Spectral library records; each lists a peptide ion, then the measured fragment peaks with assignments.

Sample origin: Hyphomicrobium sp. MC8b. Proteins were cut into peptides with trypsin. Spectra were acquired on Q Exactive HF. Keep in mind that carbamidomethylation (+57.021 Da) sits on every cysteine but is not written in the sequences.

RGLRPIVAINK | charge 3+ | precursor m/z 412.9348
86.097	74	imm. L/I
87.056	13	imm. N
110.071	28	?
112.087	12	imm. R-NH3
114.042	10	?
115.087	9	?
116.070	4	?
120.081	15	?
129.102	100	y(1)-H2O
130.086	42	y(1)-NH3
136.076	4	?
147.113	25	y(1)
157.108	3	?
157.133	5	?
158.092	9	?
159.076	4	?
175.119	26	?
183.150	3	?
187.108	4	?
209.092	14	?
211.119	4	?
226.118	24	?
235.118	3	?
242.161	9	b(4)²⁺
244.135	4	?
261.155	4	y(2)
262.151	18	?
282.173	4	b(5)-NH3²⁺
322.185	8	?
324.718	8	?
329.191	5	?
333.232	15	?
347.229	10	b(6)²⁺
374.253	10	?
382.766	44	?
388.248	3	b(7)-NH3²⁺
396.270	9	?
396.764	23	b(7)²⁺
409.773	4	?
418.284	58	?
423.770	3	b(8)-NH3²⁺
424.269	9	int(GLRP)
432.282	73	b(8)²⁺
466.287	12	b(4)-NH3
474.827	44	?
476.265	4	?
488.826	4	b(9)²⁺
497.339	5	?
504.253	10	?
510.350	3	?
545.846	3	b(10)²⁺
546.335	13	?
554.849	4	?
598.295	7	?
648.430	3	?
676.423	12	b(6)-NH3
747.489	3	?
775.477	4	?
776.502	3	?
804.506	3	?
818.526	5	?
846.525	10	b(8)-NH3
863.562	4	b(8)
889.591	4	?
Est. probability: 0.99

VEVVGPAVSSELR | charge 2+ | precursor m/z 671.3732
101.071	3	?
102.055	12	imm. E
104.053	16	?
110.072	13	?
120.081	11	?
127.086	7	int(GP-CO)
129.066	12	?
129.102	23	?
130.086	4	?
136.075	10	?
141.102	4	int(PA-CO)
143.118	8	?
147.113	8	?
155.081	6	int(GP)
159.076	3	?
169.097	7	int(PA)
171.149	10	int(VV-CO)
175.091	11	?
175.119	26	y(1)
185.165	5	?
191.085	9	?
197.128	5	?
199.144	4	int(VV)
199.180	6	?
201.123	34	a(2)
203.085	11	?
215.139	18	?
218.149	3	?
219.080	9	?
226.118	9	int(GPA)
229.118	100	b(2)
233.129	13	?
240.098	9	?
246.091	10	?
258.155	9	?
266.153	7	?
288.202	13	y(2)
297.120	11	?
297.192	3	?
306.160	35	?
317.127	3	?
327.127	3	?
328.186	29	b(3)
350.121	3	?
382.210	7	?
402.245	8	?
591.312	14	y(5)
614.327	8	?
690.377	8	y(6)
715.370	10	?
730.320	29	?
761.411	6	y(7)
778.321	27	?
794.316	10	?
826.441	3	?
828.455	4	?
858.468	37	y(8)
898.467	5	y(9)-NH3
915.489	94	y(9)
943.434	6	?
991.436	6	?
1014.561	36	y(10)
1085.594	8	?
1113.629	11	y(11)
Est. probability: 0.99

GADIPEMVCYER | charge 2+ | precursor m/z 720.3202
101.071	11	a(2)
110.072	9	?
112.087	3	imm. R-NH3
120.081	11	?
129.066	29	b(2)
129.102	20	?
136.076	9	imm. Y
143.081	2	?
147.112	7	?
159.091	8	?
167.081	2	?
169.133	7	?
172.107	3	?
175.119	24	y(1)
183.111	2	?
185.091	2	?
185.165	15	?
187.071	3	int(AD)
197.128	7	?
199.107	12	int(PE-CO)
201.123	22	?
213.160	4	?
215.139	7	?
227.102	21	int(PE)
244.092	64	b(3)
311.172	3	?
312.155	3	?
329.181	11	?
330.131	2	?
341.144	2	?
358.141	14	int(PEM)
439.258	2	?
467.223	3	y(3)
542.238	2	y(8)²⁺
610.219	3	?
627.252	13	y(4)
628.263	3	?
714.401	9	?
726.327	13	y(5)
857.364	31	y(6)
898.474	9	?
968.387	3	y(7)-H2O
986.409	17	y(7)
992.447	3	?
1066.449	4	?
1083.460	100	y(8)
Est. probability: 0.99

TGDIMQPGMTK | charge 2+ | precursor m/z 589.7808
84.045	7	imm. Q-NH3
84.081	4	imm. K-NH3
86.097	23	imm. L/I
95.946	2	?
101.071	7	imm. Q
104.053	11	imm. M
129.103	9	y(1)-H2O
130.086	7	y(1)-NH3
131.081	19	a(2)
147.113	8	y(1)
149.075	3	?
155.082	16	int(PG)
159.076	38	b(2)
169.133	2	?
201.123	18	int(DI-CO)
202.119	10	?
212.897	8	?
217.135	4	?
229.118	4	int(DI)
230.150	10	y(2)-H2O
238.119	3	?
243.079	2	?
248.161	17	y(2)
256.093	2	b(3)-H2O
260.106	11	int(MQ)
272.103	2	?
274.103	100	b(3)
286.123	11	int(PGM)
307.150	2	?
312.118	4	?
321.156	9	?
342.146	2	?
359.191	12	?
369.158	13	?
370.157	3	?
379.201	7	y(3)
387.172	14	int(PGMT)
425.206	2	?
436.222	9	y(4)
515.263	11	y(5)-H2O
533.274	96	y(5)
643.322	12	y(6)-H2O
644.310	19	y(6)-NH3
792.369	9	y(7)
Est. probability: 0.99

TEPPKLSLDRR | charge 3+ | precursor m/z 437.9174
98.061	5	?
101.071	17	?
102.055	15	imm. E
110.071	6	?
112.076	4	?
112.087	18	imm. R-NH3
115.087	11	?
116.071	4	?
120.081	16	?
126.055	13	?
129.102	85	?
130.086	5	?
136.076	14	?
140.071	58	?
147.113	10	?
157.109	4	y(1)-H2O
158.080	4	?
158.093	14	y(1)-NH3
159.076	12	?
166.113	18	y(2)²⁺
168.065	21	?
173.128	5	int(LS-CO)
175.119	100	y(1)
185.092	21	?
187.145	5	?
201.123	18	int(LS)
203.102	84	a(2)
213.461	12	?
226.155	31	int(PK)
231.099	18	b(2)
255.109	4	?
270.182	4	?
271.189	4	?
288.203	17	?
313.210	6	y(2)-H2O
314.194	11	y(2)-NH3
328.869	11	y(8)³⁺
331.220	32	y(2)
339.239	14	int(PKL)
351.223	4	?
361.221	13	y(9)³⁺
380.227	16	y(6)²⁺
416.261	5	?
444.276	19	y(7)²⁺
483.798	6	y(8)-H2O²⁺
484.288	11	y(8)-NH3²⁺
492.801	70	y(8)²⁺
528.295	4	?
532.314	5	?
532.819	5	y(9)-NH3²⁺
541.325	15	y(9)²⁺
545.326	5	?
586.329	6	?
628.355	6	y(5)-H2O
629.339	11	y(5)-NH3
654.377	5	int(PKLSLD)
658.406	4	?
699.410	5	?
713.424	4	?
741.431	5	y(6)-H2O
742.425	21	y(6)-NH3
751.436	5	?
810.481	5	?
828.493	5	?
Est. probability: 0.99

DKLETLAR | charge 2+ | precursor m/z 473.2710
70.066	16	?
72.081	14	?
74.061	3	imm. T
84.045	2	imm. E-H2O
84.081	52	imm. K-NH3
86.097	39	imm. L/I
87.080	2	?
88.040	2	a(1)
95.959	2	?
101.108	2	imm. K
102.055	3	imm. E
104.053	3	?
110.072	7	?
112.087	11	imm. R-NH3
115.087	3	?
116.071	8	?
120.081	3	?
129.102	100	?
130.086	6	?
139.086	2	?
143.082	2	?
147.113	7	?
157.109	3	y(1)-H2O
157.134	3	int(LA-CO)
158.093	11	y(1)-NH3
175.119	52	y(1)
183.113	2	?
184.108	9	?
185.129	7	int(LA)
186.124	3	?
197.128	2	int(TL-H2O)
197.165	2	?
198.125	3	?
201.124	2	?
204.135	9	?
209.092	18	?
212.417	6	?
215.138	2	int(TL)
226.119	32	b(2)-H2O
229.130	10	y(2)-NH3
243.134	6	int(LE)
244.129	14	b(2)
246.157	2	y(2)
257.171	2	?
270.181	6	?
271.178	7	?
303.203	2	?
321.195	2	?
326.173	6	int(LET-H2O)
339.203	9	b(3)-H2O
342.213	6	y(3)-NH3
344.184	2	int(LET)
357.212	7	b(3)
359.240	5	y(3)
374.215	2	?
439.243	8	?
455.293	2	?
460.286	26	y(4)
571.314	6	y(5)-H2O
589.329	47	y(5)
600.348	2	?
702.413	55	y(6)
832.419	2	?
Est. probability: 0.99